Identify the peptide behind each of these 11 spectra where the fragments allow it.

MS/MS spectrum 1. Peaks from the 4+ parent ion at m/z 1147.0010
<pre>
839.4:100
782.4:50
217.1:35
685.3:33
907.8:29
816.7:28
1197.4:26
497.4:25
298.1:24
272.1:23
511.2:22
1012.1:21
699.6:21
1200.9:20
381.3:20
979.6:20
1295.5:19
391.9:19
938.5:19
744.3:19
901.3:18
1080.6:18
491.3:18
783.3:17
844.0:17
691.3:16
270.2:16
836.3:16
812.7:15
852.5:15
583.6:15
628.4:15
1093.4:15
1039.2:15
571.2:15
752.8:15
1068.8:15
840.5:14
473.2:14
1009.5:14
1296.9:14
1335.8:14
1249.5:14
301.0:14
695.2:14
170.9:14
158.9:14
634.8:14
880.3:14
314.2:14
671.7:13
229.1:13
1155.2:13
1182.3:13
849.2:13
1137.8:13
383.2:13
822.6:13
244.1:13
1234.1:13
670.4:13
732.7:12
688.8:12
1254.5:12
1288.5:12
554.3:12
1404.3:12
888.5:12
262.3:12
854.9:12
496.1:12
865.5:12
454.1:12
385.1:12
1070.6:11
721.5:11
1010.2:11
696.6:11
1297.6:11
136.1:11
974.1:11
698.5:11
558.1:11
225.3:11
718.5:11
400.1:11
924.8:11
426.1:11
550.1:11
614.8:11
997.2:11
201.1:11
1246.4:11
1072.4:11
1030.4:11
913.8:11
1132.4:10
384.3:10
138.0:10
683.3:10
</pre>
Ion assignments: nothing assigned
Best match: no confident match

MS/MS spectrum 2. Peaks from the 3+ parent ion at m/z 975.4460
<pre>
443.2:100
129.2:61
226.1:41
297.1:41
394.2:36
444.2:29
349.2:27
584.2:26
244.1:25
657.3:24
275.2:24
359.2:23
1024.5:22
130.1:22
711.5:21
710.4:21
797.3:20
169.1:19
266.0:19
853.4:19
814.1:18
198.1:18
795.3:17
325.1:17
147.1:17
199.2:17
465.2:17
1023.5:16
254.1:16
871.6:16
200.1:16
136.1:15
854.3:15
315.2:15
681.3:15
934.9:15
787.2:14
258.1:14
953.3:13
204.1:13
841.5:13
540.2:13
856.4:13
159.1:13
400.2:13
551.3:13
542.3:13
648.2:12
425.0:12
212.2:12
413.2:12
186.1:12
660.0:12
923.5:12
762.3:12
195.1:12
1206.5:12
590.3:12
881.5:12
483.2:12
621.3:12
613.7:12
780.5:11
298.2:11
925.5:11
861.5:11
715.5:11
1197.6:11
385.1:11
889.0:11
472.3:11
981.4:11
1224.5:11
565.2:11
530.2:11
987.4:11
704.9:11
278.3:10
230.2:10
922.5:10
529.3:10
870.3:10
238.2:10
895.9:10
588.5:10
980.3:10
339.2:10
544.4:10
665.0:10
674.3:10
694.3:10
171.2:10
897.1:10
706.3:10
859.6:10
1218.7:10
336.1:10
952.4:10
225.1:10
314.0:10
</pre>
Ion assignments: nothing assigned
Best match: unknown

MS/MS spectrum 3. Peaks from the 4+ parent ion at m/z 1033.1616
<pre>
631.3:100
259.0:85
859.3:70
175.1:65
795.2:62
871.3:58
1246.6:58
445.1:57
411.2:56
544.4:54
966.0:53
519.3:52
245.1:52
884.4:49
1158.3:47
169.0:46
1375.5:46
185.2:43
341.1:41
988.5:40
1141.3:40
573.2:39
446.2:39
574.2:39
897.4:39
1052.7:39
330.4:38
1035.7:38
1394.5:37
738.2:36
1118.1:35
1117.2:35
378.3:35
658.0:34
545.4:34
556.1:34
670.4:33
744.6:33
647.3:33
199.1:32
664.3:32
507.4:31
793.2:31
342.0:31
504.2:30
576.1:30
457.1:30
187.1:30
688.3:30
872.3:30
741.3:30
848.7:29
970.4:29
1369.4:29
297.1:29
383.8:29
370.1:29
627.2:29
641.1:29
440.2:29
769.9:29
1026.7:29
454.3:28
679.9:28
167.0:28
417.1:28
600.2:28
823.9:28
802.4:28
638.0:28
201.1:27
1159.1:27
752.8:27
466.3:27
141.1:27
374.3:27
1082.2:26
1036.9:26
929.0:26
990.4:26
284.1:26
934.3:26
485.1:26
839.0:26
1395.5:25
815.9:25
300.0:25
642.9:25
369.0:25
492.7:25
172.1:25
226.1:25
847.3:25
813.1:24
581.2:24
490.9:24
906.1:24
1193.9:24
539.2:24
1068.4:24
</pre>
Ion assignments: nothing assigned
Best match: none found

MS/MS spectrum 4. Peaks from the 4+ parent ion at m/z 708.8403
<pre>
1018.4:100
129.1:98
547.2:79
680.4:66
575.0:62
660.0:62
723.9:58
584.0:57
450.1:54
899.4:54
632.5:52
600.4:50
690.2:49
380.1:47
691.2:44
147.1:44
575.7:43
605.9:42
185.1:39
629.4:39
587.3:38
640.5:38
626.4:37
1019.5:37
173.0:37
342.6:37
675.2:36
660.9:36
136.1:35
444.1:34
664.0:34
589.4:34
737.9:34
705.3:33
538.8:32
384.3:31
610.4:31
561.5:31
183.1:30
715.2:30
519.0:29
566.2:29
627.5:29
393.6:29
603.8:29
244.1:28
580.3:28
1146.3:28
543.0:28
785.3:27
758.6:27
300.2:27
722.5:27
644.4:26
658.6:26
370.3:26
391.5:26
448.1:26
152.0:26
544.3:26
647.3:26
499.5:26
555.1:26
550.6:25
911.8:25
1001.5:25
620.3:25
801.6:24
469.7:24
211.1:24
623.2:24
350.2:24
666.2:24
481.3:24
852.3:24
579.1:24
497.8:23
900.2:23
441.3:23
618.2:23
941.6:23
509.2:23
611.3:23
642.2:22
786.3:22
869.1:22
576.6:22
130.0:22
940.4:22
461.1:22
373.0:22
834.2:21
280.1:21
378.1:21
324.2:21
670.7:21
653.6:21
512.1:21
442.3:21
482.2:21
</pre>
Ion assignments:
147.1 y1 +K
461.1 y8^2
1018.4 y9 +P
173.0 b3^2 +RTS
547.2 b5 +SD
342.6 b6^2 +H
785.3 b7 +T
899.4 b8 +N
450.1 b8^2
737.9 b13^2
244.1 y2-17
129.1 a1
900.2 b8 M+1
1019.5 y9 M+1
Best match: RTSSDHTNPTS(+79.97)PLLVKPSDLSEENK - 80%; RTSSDHTNPT(+79.97)SPLLVKPSDLSEENK - 10%
The peaks do not settle the modification site.

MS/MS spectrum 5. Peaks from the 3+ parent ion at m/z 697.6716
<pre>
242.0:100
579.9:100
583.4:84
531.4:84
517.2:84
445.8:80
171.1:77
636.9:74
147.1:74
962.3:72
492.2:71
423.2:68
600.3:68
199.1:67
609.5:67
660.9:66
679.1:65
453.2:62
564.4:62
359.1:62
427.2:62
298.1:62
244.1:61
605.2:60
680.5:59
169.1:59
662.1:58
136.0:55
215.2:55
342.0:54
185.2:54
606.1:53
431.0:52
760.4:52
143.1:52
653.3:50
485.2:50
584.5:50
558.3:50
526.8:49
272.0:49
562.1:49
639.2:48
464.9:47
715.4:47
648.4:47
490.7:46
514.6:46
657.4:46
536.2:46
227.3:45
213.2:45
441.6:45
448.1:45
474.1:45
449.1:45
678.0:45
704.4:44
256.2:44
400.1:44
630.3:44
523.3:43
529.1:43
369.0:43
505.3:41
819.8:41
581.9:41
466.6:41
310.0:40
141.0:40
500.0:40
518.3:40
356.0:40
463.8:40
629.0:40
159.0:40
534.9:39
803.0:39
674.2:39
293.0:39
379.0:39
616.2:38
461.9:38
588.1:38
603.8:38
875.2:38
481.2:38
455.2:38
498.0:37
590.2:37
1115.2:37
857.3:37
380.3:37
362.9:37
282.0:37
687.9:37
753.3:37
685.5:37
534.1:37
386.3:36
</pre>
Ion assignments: nothing assigned
Best match: none found

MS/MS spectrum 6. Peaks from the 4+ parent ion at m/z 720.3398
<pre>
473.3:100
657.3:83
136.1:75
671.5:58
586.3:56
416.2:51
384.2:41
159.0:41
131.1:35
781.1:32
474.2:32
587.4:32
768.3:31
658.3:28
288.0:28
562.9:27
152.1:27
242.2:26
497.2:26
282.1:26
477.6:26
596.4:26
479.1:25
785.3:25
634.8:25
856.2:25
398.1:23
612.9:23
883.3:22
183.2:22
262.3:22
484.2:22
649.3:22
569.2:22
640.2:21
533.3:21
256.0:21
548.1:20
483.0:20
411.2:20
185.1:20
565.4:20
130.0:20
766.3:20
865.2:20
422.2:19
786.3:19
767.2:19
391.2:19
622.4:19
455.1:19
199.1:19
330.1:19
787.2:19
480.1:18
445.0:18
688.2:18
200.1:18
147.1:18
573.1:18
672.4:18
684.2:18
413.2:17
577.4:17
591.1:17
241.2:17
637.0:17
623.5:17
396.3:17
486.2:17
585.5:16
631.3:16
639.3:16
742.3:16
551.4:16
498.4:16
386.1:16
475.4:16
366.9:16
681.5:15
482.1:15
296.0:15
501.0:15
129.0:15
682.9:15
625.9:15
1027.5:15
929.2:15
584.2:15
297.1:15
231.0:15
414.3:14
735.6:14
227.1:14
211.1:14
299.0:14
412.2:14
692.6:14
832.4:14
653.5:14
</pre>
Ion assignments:
147.1 y1 +K
416.2 y4 +PTA
473.3 y5 +G
586.3 y6 +L
657.3 y7 +A
1027.5 y11
159.0 b2 +SA
288.0 b3 +E
569.2 b6 +PLA
883.3 b9 +NTV
130.0 y1-17
766.3 b8-18
131.1 a2
474.2 y5 M+1
658.3 y7 M+1
Best match: SAEPLANTVLAS(+79.97)ETEEEGNAQALGPTAK - 55%; SAEPLANTVLASET(+79.97)EEEGNAQALGPTAK - 30%; SAEPLANT(+79.97)VLASETEEEGNAQALGPTAK - 15%
The peaks do not settle the modification site.

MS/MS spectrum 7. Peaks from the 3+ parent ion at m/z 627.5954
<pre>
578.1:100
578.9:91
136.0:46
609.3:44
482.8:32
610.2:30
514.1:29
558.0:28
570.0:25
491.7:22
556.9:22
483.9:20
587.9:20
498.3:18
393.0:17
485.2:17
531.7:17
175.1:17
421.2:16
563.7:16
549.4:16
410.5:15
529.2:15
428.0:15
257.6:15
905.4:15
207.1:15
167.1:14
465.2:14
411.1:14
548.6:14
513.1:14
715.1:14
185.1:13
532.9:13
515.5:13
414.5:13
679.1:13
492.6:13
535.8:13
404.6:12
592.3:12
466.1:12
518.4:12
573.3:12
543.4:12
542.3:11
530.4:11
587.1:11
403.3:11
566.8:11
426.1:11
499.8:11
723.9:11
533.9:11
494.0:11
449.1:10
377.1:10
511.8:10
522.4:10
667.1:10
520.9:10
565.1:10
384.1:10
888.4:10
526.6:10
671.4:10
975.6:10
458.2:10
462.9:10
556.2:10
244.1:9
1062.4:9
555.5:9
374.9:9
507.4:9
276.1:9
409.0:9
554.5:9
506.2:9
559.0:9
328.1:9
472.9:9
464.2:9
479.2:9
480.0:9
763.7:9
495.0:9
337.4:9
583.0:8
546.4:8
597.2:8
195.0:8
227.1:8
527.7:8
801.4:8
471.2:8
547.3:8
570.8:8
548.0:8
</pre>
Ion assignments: nothing assigned
Best match: no confident match

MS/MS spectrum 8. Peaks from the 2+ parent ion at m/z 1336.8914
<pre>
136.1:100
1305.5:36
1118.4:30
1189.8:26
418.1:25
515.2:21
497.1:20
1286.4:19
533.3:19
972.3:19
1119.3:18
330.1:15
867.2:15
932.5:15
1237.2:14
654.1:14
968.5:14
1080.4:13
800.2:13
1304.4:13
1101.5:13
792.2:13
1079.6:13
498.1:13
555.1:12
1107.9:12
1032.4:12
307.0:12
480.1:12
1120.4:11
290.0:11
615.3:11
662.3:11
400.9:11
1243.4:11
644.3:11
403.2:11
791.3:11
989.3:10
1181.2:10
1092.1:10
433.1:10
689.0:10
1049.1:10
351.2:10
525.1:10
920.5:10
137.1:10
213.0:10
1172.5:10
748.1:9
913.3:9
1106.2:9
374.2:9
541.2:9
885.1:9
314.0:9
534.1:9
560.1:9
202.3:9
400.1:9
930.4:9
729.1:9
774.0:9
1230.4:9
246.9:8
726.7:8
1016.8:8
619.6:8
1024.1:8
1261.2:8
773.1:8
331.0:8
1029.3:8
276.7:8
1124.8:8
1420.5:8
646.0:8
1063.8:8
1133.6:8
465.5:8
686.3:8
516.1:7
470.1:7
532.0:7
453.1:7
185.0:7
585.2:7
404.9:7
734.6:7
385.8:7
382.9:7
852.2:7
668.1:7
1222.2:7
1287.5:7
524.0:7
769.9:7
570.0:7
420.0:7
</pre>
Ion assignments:
418.1 y3 +RDK
533.3 y4 +D
662.3 y5 +E
791.3 y6 +E
920.5 y7 +E
202.3 b2 +NS
644.3 y5-18
989.3 y8-98
1118.4 y9-98
1304.4 y11-98
185.0 b2-17
314.0 b3-17
400.1 b4-98
480.1 b4-18
515.2 b5-98
646.0 b6-98
470.1 a4
585.2 a5
516.1 b5-98 M+1
534.1 y4 M+1
1119.3 y9-98 M+1
Best match: NSES(+79.97)DMDS(+79.97)EDGEES(+79.97)EEEDRDK with an M+1 precursor - 98%
Modified residues: phosphorylation on S4, phosphorylation on S8 and phosphorylation on S14

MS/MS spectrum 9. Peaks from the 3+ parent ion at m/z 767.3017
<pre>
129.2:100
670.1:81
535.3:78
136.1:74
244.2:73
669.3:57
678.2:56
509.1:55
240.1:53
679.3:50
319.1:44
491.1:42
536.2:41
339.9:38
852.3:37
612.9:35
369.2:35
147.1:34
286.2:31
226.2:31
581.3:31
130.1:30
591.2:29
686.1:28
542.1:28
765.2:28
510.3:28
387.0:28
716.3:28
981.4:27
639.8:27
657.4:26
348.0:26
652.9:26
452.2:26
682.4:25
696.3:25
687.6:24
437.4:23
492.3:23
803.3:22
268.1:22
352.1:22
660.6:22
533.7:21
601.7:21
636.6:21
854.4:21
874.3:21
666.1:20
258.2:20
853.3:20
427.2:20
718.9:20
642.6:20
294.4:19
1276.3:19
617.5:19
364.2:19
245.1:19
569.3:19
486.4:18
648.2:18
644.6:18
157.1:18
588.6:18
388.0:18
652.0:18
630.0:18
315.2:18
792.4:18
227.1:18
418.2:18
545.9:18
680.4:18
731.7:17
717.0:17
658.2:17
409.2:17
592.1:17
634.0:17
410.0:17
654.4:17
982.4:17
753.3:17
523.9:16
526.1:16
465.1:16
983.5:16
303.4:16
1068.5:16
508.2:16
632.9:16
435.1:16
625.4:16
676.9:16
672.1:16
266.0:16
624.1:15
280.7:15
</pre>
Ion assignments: nothing assigned
Best match: unknown

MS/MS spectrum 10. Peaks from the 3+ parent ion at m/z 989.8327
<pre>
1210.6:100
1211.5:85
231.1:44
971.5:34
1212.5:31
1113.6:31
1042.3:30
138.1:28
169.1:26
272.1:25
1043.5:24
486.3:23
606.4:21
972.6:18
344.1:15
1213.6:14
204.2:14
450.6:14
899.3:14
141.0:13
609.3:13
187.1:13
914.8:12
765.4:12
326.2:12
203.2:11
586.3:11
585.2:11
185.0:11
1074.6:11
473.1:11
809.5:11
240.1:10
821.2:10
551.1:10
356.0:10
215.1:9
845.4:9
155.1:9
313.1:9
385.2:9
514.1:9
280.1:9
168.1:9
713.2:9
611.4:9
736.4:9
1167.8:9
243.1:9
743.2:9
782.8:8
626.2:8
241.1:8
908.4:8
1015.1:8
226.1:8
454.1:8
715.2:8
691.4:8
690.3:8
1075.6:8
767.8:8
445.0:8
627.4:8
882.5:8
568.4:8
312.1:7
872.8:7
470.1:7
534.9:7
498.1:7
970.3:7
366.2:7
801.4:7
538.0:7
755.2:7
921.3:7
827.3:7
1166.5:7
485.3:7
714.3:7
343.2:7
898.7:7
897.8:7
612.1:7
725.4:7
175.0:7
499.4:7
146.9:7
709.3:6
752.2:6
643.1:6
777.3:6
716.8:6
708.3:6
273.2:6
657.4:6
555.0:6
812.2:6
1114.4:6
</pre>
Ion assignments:
175.0 y1 +R
272.1 y2 +P
385.2 y3 +L
486.3 y4 +T
585.2 y5 +V
971.5 y9
1113.6 y11 +AA
1210.6 y12 +P
231.1 b2 +TE
344.1 b3 +L
473.1 b4 +E
586.3 b5 +L
657.4 b6 +A
326.2 b3-18
203.2 a2
972.6 y9 M+1
1114.4 y11 M+1
1211.5 y12 M+1
Best match: TELELALS(+79.97)PIHDSSAIPAAGSNQVTLPR - 65%; TELELALSPIHDSS(+79.97)AIPAAGSNQVTLPR - 20%; TELELALSPIHDS(+79.97)SAIPAAGSNQVTLPR - 15%
The peaks do not settle the modification site.

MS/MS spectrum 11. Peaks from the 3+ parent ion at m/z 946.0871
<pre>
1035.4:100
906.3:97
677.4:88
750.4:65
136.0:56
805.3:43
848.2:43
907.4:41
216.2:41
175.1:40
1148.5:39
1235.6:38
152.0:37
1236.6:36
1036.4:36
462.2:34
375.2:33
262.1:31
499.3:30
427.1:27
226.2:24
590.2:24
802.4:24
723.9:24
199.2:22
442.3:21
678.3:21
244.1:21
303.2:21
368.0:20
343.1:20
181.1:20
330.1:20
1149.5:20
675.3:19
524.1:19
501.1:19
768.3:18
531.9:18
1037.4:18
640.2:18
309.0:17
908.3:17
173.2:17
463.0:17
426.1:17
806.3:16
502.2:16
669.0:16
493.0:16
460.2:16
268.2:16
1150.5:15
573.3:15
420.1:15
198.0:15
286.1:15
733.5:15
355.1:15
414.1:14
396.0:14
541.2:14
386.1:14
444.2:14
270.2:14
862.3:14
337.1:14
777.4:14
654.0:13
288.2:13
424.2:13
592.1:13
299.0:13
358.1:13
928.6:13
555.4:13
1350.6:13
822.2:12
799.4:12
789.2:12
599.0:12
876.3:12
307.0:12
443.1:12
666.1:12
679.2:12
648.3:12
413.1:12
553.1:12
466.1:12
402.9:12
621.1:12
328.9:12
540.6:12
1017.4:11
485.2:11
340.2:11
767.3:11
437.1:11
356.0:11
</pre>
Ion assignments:
175.1 y1 +R
262.1 y2 +S
375.2 y3 +L
462.2 y4 +S
590.2 y5 +Q
677.4 y6 +S
805.3 y7 +Q
906.3 y8 +T
1035.4 y9 +E
1148.5 y10 +L
1235.6 y11 +S
767.3 y14^2 +PSN
216.2 b2 +SQ
303.2 b3 +S
152.0 b3^2
675.3 b7
244.1 y2-18
573.3 y5-17
198.0 b2-18
501.1 b5-18
678.3 y6 M+1
806.3 y7 M+1
907.4 y8 M+1
1036.4 y9 M+1
1149.5 y10 M+1
1236.6 y11 M+1
Best match: SQSSEGVSSLSSS(+79.97)PSNSLETQSQSLSR - 35%; SQSSEGVS(+79.97)SLSSSPSNSLETQSQSLSR - 20%; SQSSEGVSS(+79.97)LSSSPSNSLETQSQSLSR - 15%; SQSSEGVSSLS(+79.97)SSPSNSLETQSQSLSR - 10%
The peaks do not settle the modification site.

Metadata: Sample: Mus musculus. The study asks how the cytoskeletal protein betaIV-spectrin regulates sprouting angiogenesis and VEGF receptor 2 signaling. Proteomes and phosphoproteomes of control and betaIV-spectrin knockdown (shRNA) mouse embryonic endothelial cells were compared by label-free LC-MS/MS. The measurements were made on Orbitrap Fusion Lumos. Fragment masses are of low resolution, good to about 0.5 m/z.